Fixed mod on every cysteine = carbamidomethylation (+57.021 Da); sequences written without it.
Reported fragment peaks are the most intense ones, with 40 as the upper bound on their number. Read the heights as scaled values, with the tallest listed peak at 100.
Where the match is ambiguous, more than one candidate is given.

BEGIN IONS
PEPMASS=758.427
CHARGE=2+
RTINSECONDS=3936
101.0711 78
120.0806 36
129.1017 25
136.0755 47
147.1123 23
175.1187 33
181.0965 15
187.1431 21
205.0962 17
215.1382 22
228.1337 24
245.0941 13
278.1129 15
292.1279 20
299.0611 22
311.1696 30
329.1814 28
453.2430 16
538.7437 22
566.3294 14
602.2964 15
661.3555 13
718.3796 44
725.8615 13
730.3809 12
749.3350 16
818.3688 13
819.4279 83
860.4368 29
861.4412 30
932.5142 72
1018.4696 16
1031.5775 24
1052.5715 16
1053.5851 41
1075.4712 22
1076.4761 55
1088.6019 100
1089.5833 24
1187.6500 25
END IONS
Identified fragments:
mz,ion
175.1187,y(1)
661.3555,y(6)
718.3796,y(7)
819.4279,y(8)
932.5142,y(9)
1031.5775,y(10)
1088.6019,y(11)
329.1814,b(3)
311.1696,b(3)-H2O
566.3294,b(6)-H2O
101.0711,immonium Q
Assignment: LSQVGVLTGTSGQIR [99%]
PTMs: none
Calculated monoisotopic mass: 1514.8417 Da
Explained intensity: 44%
Bond coverage: 8 of 14
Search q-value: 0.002
Source protein: Peroxidase (AXG93_3884s1170, A0A176WAT5)
Location: 301-315
Taxon: Marchantia polymorpha
Measured neutral mass: 1514.839 Da

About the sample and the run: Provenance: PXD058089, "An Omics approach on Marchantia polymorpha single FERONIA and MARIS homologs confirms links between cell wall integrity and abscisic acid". Sample from Marchantia polymorpha. Recorded for this sample: run type: fraction series; material: thallus with rhizoids; pooled conditions: Tak-1, Tak-2, Mpfer-1, Mpmri-1; extract: strong cation exchange fractionation; fraction: SCX fraction 5. Proteolysis: trypsin. Measured on Q Exactive Plus (HCD).